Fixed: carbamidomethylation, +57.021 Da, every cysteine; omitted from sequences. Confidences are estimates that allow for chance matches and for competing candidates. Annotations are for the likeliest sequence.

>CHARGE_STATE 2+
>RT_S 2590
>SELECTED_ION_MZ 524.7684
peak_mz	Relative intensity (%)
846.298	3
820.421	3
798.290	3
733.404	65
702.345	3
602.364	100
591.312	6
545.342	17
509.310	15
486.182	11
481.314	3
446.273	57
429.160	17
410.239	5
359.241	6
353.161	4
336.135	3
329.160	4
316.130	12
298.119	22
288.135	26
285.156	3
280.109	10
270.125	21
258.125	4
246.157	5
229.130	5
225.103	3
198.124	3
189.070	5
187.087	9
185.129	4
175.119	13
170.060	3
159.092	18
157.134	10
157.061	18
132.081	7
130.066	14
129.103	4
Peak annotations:
  157.134 LA-CO internal
  159.092 Imm-W
  175.119 y1
  185.129 LA internal
  189.070 MG internal
  229.130 y2-NH3
  246.157 y2
  288.135 a2
  298.119 b2-H2O
  316.130 b2
  359.241 y3
  429.160 b3-H2O
  446.273 y4
  486.182 b4-H2O
  545.342 y5
  602.364 y6
  733.404 y7
Shortlist:
  EWMGVSLAR (almost certain, 99%)
Precursor error: +4.9 ppm; Explained intensity: 73%; Backbone bonds with an ion: 7 of 8; Precursor neutral mass: 1047.522 Da

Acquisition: The sample is from Homo sapiens. Tandem mass spectra were obtained by HCD.